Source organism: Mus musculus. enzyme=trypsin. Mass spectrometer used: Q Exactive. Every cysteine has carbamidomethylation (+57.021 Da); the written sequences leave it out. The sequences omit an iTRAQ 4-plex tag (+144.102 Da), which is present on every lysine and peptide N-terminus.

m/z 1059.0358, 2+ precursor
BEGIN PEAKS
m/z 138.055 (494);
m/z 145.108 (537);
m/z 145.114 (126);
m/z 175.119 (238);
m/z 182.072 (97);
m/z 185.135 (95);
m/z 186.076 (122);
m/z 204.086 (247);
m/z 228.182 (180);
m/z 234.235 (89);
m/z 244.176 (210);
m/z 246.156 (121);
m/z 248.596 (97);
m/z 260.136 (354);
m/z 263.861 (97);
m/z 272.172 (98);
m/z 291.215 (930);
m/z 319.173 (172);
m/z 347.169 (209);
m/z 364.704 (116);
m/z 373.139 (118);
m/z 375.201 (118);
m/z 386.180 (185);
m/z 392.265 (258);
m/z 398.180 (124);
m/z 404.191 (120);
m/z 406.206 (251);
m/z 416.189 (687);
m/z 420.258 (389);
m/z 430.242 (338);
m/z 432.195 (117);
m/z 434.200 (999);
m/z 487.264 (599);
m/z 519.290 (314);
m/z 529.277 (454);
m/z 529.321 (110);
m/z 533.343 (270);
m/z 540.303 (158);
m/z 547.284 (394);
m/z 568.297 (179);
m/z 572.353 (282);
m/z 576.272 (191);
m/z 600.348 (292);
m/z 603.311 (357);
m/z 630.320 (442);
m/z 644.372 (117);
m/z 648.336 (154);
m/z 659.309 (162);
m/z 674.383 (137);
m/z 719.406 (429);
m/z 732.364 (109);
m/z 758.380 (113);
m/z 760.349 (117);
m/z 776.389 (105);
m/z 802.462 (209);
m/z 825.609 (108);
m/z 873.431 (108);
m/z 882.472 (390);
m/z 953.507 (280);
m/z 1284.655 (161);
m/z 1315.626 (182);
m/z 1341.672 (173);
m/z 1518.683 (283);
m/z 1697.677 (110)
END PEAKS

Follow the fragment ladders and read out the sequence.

Precursor m/z 1059.0358 at 2+ works out to 2116.057 Da neutral mass.

Here is the y series, read from the C-terminus and starting from water plus a proton (19.018):
y1 291.215: +272.197 = K(+144.10)
y2 420.258: +129.043 = E
y3 533.343: +113.085 = L/I
y 719.406: +186.063 = a gap that may be W, or A + D, or E + G (this step gives no order)
y 882.472: +163.066 = Y
y 953.507: +71.035 = A
y 1284.655: +331.148 = a gap of unknown composition
y 1341.672: +57.017 = G
Mass difference, last y ion to MH+: 775.39 = a gap of unknown composition

b series, N-terminal residue first, counted from a proton (1.007):
b1 260.136: +259.129 = D with the terminal +144.10
b2 347.169: +87.033 = S
b3 434.200: +87.031 = S
b4 547.284: +113.084 = L/I
b5 648.336: +101.052 = T
b6 776.389: +128.053 = Q

Result: DSSLTQG[gap 331.148]AY[gap 186.063]LEK, incomplete where a mass is shown. Read L as L or I.

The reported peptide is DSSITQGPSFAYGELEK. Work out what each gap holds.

331.148 Da is PSF, whose residues add up to 331.153.
186.063 Da is GE, whose residues add up to 186.064.
Its calculated mass is 2116.057 Da, and the precursor gives 2116.057.

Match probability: 99%
Marked peaks: b3 = 434.200, y1 = 291.215, b3-H2O = 416.189, intact tag = 145.108, b4-H2O = 529.277, b5-H2O = 630.320, y5 = 719.406, b4 = 547.284, y6 = 882.472, y2 = 420.258, b1 = 260.136, a4 = 519.290, y7 = 953.507, y3 = 533.343, a3 = 406.206, b2 = 347.169, y11 = 1341.672, a2 = 319.173, y10 = 1284.655, b5 = 648.336, y4-H2O = 644.372, b6-H2O = 758.380, b6 = 776.389